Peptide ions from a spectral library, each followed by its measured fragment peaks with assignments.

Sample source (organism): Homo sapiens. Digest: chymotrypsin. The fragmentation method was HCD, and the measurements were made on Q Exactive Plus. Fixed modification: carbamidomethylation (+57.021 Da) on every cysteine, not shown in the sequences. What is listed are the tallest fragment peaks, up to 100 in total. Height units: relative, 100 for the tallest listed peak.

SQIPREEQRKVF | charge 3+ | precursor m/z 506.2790
101.07 1 imm(Q)
104.05 1
105.07 23
110.07 3
120.08 13 imm(F)
129.10 17
133.04 2
136.08 4
156.08 1
164.03 2
165.05 2
166.09 9 y1
167.02 4
171.08 1
178.05 1
181.06 10
182.08 4
188.10 2 a2
197.13 1 y3²⁺
198.09 2 b2-H2O
199.07 5 b2-NH3
210.02 1
212.10 1
214.15 1
216.10 54 b2
228.17 2 int KV
262.08 1
278.05 1
279.13 1
284.16 1
329.18 2 b3
330.70 1 y5-NH3²⁺
339.21 2 y5²⁺
342.11 2
343.14 1
396.54 2
396.88 1 y9³⁺
434.58 1 y10³⁺
444.19 2
455.25 1
462.75 1
471.27 3
471.60 6
477.27 1 y11³⁺
484.60 2
484.92 4
488.60 3
494.60 3
498.29 1
500.60 4 prec-NH3³⁺
503.78 2
512.29 2
512.78 2
519.29 2
521.29 4
545.79 1
546.30 3 y8²⁺
554.83 1
560.32 2
568.83 2
574.81 1
577.83 3
585.83 3 y9-H2O²⁺
586.31 8 y9-NH3²⁺
594.83 100 y9²⁺
618.33 1 b10-NH3²⁺
624.35 2
625.33 1
626.84 6 b10²⁺
633.35 2
642.37 3 y10-H2O²⁺
642.86 6 y10-NH3²⁺
651.37 81 y10²⁺
662.38 3
667.37 1 b11-H2O²⁺
676.38 4 b11²⁺
677.41 3 y5
685.38 6
698.37 2
706.89 21 y11-NH3²⁺
715.40 7 y11²⁺
716.28 2
785.29 3
840.42 2 b7
Est. probability: 99%

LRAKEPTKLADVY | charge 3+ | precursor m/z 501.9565
101.07 11
102.05 9 imm(E)
104.05 16
110.07 48
115.09 5
119.05 5
120.08 55
123.04 4
129.07 5
129.10 100
130.05 7
132.10 18
133.03 7
136.08 82 imm(Y)
136.09 4
143.12 7
147.08 7
150.06 12
156.08 27
157.13 6
159.09 5
159.11 6
165.05 60
166.09 16
169.10 5
171.11 9
173.09 4
173.13 6
182.08 87 y1
183.15 6
185.13 5
185.16 5
186.09 5
186.12 5
187.11 5
187.14 10
188.07 4
201.12 6
210.02 10
214.08 5
215.14 5
239.11 4
240.13 6
242.15 6
253.16 10 b2-NH3
257.12 11
266.16 5
270.19 8 b2
279.13 7
299.69 12 b5²⁺
300.15 5 int LAD
370.21 4
371.17 5
409.74 7
426.59 6
432.27 18
437.24 4
441.24 10
462.78 7 b8²⁺
469.32 5 b4
510.32 7 b9-H2O²⁺
518.27 4 y9²⁺
519.33 10 b9²⁺
540.30 7
554.85 17 b10²⁺
555.34 7
595.33 5
595.82 12
598.37 14 b5
602.31 4
602.82 5
603.36 12 b11-H2O²⁺
603.85 8 b11-NH3²⁺
612.36 54 b11²⁺
612.87 23
622.29 7
630.83 4
631.33 11
639.37 6
647.36 12
647.90 14
648.39 8
654.34 4
655.35 7
661.89 27 b12²⁺
669.35 6
686.35 6
686.85 7
690.38 15 y6-H2O
695.37 4
695.87 5
697.41 5
725.41 6
734.39 7
740.37 13
818.46 7
825.46 5
853.44 7
890.48 5
964.51 5
Est. probability: 99%

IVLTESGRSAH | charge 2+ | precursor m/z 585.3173
106.39 5
106.50 2
110.07 13 imm(H)
124.24 1
129.10 5
132.10 1
136.08 3
142.12 1
152.11 1
152.74 1
156.08 33 y1
185.16 100 a2
185.18 3
187.14 7 int LT-CO
197.13 5 int LT-H2O
213.16 90 b2
215.14 10 int LT
227.11 2 y2
228.96 1
231.10 2 int TE
281.22 1
296.20 2 int VLT-H2O
307.65 2 y6²⁺
314.15 2 y3
314.21 2 int VLT
326.17 3
326.24 9 b3
363.17 2 y7-H2O²⁺
372.17 4 y7²⁺
391.01 1
399.30 1 a4
409.28 2 b4-H2O
413.69 3 y8-H2O²⁺
418.20 2
422.70 17 y8²⁺
425.24 2
427.29 2 b4
427.69 2
428.19 2
443.53 1
462.22 1
470.24 9 y9-H2O²⁺
477.24 4
479.24 44 y9²⁺
496.71 2
519.77 5 y10-H2O²⁺
527.27 10 y5
528.77 15 y10²⁺
543.88 1
576.31 3 prec-H2O²⁺
597.28 2
606.28 3
614.21 2
614.30 31 y6
663.36 1
702.36 1
707.33 7
708.32 2
725.32 4
743.21 2
743.34 36 y7
800.37 2
802.40 5
820.42 8
826.37 3 y8-H2O
827.36 2 y8-NH3
844.39 79 y8
880.78 1
939.45 5
957.47 86 y9
958.29 2
986.56 6 a10
1014.56 12 b10
1015.55 4
1056.54 6 y10
Est. probability: 99%

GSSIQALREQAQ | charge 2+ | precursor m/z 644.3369
101.07 11 imm(Q)
102.06 4 imm(E)
104.83 5
110.07 12
120.08 8
129.10 28
130.05 28 y1-NH3
133.06 4
136.08 6
143.12 20
147.08 53 y1
155.12 12
160.04 5
169.13 20
171.11 26
173.13 20 int SI-CO
176.02 37
178.05 21
182.08 6
183.11 5 int SI-H2O
194.03 34
196.07 13
197.13 23
200.10 8 y2-H2O
200.14 4
201.09 9 y2-NH3
201.12 8 int SI
203.10 18
210.03 35
212.02 4
212.04 13
214.08 39 b3-H2O
215.14 9
218.11 37 y2
225.10 7
226.12 6
228.13 8
232.09 11 b3
242.15 10 int IQ
252.07 19
253.06 5
281.16 11
298.10 8
299.14 4
299.17 20
300.12 4
309.16 7
310.21 7
311.17 6 int SIQ-H2O
317.14 6
317.18 16 a4
327.17 24 b4-H2O
328.16 5 y3-H2O
329.18 8 int SIQ
331.16 6
345.18 8 b4
378.20 15
417.25 11
433.10 11
442.27 8
463.25 9 b9-NH3²⁺
463.74 7 y8-NH3²⁺
486.17 4
501.30 5
503.72 4
516.31 5
572.34 10
598.33 6
614.29 5 y5-NH3
616.29 7
626.27 5
627.33 5
631.31 35 y5
635.33 6 prec-H2O²⁺
659.37 6
684.28 4
726.39 7 y6-H2O
727.37 6 y6-NH3
744.40 43 y6
774.39 6
797.42 8 y7-H2O
798.42 10 y7-NH3
813.46 12 b8
815.44 87 y7
824.45 70
830.43 9
875.44 4
891.37 4
909.38 12
925.49 8
926.47 29 y8-NH3
942.50 6 b9
943.49 100 y8
1019.50 14
1042.56 12 a10
1056.57 6 y9
1070.56 24 b10
1113.59 14 a11
1118.56 6
1141.60 18 b11
Est. probability: 99%

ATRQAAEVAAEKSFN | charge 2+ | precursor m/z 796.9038
104.05 4
110.07 8
117.44 4
120.08 6 imm(F)
122.06 4
129.10 54
133.06 5 y1
136.08 21
159.08 4
160.04 6
167.02 100
169.01 11
178.05 21
182.08 6
207.11 5
210.03 46
212.04 4
229.15 5
233.09 8
235.11 5
240.13 10
250.12 47
260.04 4
278.11 18
379.16 6
414.22 5 b8²⁺
418.17 5
419.72 5
420.01 4
449.74 6 b9²⁺
478.23 4 y4-NH3
495.26 9 y4
521.27 7
543.26 4
545.95 4
577.33 8
579.29 4
608.74 5
611.31 4
621.30 4
629.32 6
639.33 9
648.34 15 b13-H2O²⁺
650.32 8
650.66 4
652.31 4
657.34 22 b13²⁺
671.30 5
671.39 7
671.72 8
693.33 7
695.34 5 y6
698.99 7
705.00 9
707.88 4
716.88 6
721.88 8 b14-H2O²⁺
728.37 10 b7
730.88 9 b14²⁺
732.86 4
739.88 6
762.68 8
766.37 4 y7
774.89 4
779.38 8
780.36 13
781.41 7
787.91 12 prec-H2O²⁺
788.39 27 prec-NH3²⁺
791.36 5
791.69 4
818.41 4
826.90 8
827.43 15 b8
883.92 4
898.47 14 b9
903.91 4
908.42 6
912.43 34
941.52 4 a10
969.52 16 b10
977.95 13
979.46 12
981.48 3
997.47 4
997.94 6
1006.46 44
1047.98 5
1048.48 12 y10-NH3
1056.99 68
1070.55 5
1094.49 12
1098.55 38 b11
1115.59 4
1134.52 4
1138.52 4
1143.52 5
1222.57 9
1226.63 7 b12
1464.72 3
Est. probability: 99%

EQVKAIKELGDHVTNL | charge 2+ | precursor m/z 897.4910
101.07 12 imm(Q)
110.07 55 imm(H)
120.08 17
129.07 12
129.10 100
136.08 23
143.12 21 int LG-CO
147.08 11
156.08 10
166.09 16
171.11 24 int LG
178.05 26
182.08 15
201.12 10 int VT
204.09 9
210.03 81
212.02 10
216.10 18 int TN
226.12 10
228.17 28 int VK
230.12 9 a2
237.13 13 int HV
240.10 26 b2-H2O
241.08 10 b2-NH3
258.11 61 b2
311.17 14
339.17 15 b3-H2O
357.18 16 b3
453.34 33
538.30 21 b5-H2O
543.29 60
546.26 9
556.31 26 b5
583.32 26 y5
651.38 18 b6-H2O
651.86 10
656.37 42
660.87 10
665.86 17 b12-H2O²⁺
669.40 32 b6
674.87 34 b12²⁺
678.86 20
679.36 22
692.85 59
701.40 18
710.41 41 y13-H2O²⁺
715.40 34 b13-H2O²⁺
724.40 80 b13²⁺
731.38 14
735.40 18
749.40 18
755.37 18 y7
758.35 22
765.92 31 b14-H2O²⁺
774.93 38 b14²⁺
777.90 14
798.09 12
798.44 11
806.41 12
814.43 15
822.94 17 b15-H2O²⁺
823.44 32 b15-NH3²⁺
831.94 27 b15²⁺
832.44 51 b15²⁺+i
833.47 9
839.45 12
840.96 12
868.45 12 y8
869.53 29
874.98 11
879.46 18
880.46 28
887.94 13
888.48 78 prec-H2O²⁺
888.98 98 prec-NH3²⁺
892.48 9
921.50 12
994.51 9
997.49 14 y9
1001.51 9
1035.56 36
1039.61 13 b9
1040.46 10
1064.56 10
1076.57 35
1091.61 11
1125.59 38 y10
1137.53 21
1211.65 19 b11
1238.66 16 y11
1247.64 23
1251.60 10
1291.70 9 y12-H2O
1309.71 23 y12
1310.69 17
1321.65 9
1408.69 9
1437.79 13 y13
1447.78 9 b13
1461.74 10
Est. probability: 99%